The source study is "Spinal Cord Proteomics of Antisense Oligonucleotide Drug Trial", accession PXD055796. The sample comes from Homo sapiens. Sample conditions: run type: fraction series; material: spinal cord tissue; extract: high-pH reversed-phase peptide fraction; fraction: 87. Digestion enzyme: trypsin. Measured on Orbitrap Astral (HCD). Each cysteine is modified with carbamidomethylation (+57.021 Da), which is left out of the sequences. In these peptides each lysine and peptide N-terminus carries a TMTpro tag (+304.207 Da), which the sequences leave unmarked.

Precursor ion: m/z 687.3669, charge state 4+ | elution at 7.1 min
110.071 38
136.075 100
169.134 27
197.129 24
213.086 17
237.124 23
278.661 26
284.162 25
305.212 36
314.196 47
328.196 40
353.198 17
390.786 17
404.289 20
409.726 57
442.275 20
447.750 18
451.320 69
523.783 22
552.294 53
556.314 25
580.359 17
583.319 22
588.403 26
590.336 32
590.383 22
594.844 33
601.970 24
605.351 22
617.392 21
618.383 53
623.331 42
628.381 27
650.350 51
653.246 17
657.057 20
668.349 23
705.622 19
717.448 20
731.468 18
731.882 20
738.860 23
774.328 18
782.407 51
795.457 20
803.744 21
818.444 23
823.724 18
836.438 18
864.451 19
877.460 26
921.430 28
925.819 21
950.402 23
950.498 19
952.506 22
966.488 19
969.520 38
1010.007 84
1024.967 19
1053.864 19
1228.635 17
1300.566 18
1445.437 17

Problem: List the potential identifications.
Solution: HNVYIN[+0.9840]GITYTPVSSTNEK (prob. 95%)

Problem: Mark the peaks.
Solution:
m/z 136.08: immonium Y
m/z 451.32: y1
m/z 409.73: b4++
m/z 552.29: b7++
m/z 650.35: b9-H2O++
m/z 782.41: b11-H2O++
m/z 328.20: b3++
m/z 110.07: immonium H
m/z 969.52: y6
m/z 305.21: cleaved tag
m/z 278.66: b2++
m/z 556.31: b2
m/z 284.16: internal PVS
m/z 818.44: b4
m/z 952.51: y6-NH3
m/z 583.32: y8++
m/z 523.78: b6++
m/z 795.46: y4
m/z 442.28: b1
m/z 731.88: b10-H2O++
m/z 580.36: y2

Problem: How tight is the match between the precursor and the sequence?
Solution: The deviation from the calculated m/z of 687.3690 is -3.1 ppm.

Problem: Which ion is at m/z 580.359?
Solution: The annotation at m/z 580.359 is y2, which stands for the last 2 residues (EK), charge 1+.